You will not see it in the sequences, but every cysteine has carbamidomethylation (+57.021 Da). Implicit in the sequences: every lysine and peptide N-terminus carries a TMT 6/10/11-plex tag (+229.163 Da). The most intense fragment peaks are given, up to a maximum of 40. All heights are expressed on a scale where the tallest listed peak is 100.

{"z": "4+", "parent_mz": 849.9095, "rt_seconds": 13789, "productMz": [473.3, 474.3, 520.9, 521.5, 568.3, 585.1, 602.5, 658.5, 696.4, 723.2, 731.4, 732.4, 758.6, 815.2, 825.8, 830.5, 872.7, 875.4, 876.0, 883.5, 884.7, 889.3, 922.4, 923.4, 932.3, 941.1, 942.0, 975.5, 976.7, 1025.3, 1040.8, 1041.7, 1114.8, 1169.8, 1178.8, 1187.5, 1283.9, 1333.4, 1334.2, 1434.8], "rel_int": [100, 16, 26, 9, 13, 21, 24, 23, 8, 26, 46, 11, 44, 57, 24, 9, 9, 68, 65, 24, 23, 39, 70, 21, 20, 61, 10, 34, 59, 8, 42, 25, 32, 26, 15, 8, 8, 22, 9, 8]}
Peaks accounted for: y2 +PK 473.3, y3 +E 602.5, y4 +E 731.4, y5 +V 830.5, y7++ +PL 520.9, y8 +Q(deam) 1169.8, b6 922.4, b9 +PPA 1187.5, b15++ 941.1, b16++ +A 976.7, b18++ +EF 1114.8, b21++ +Q(deam)PL 1283.9, b14-H2O++ 875.4, b17++ or y7 1040.8, y2 13C 474.3, y4 13C 732.4, b6 13C 923.4
Best hit: CCAEGDPPACYGTVLAEFQ(deam)PLVEEPK (prob. 55%); or CCAEGDPPACYGTVLAEFQPLVEEPK isolated at M+1 (prob. 5%)
A deamidated peptide is hard to tell from a heavier isotope of the unmodified one.

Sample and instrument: Taxon: Rattus norvegicus. Conditions of this sample: strain: Han Wistar (RjHan:WI); time: 12 weeks on diet; diet: CDAA and CSAA animals mixed in one TMT plex. Digestion of the proteins employed trypsin. MS instrument: Orbitrap Fusion Lumos | fragmentation: CID. Low-resolution MS/MS; allow 0.5 m/z on fragment masses.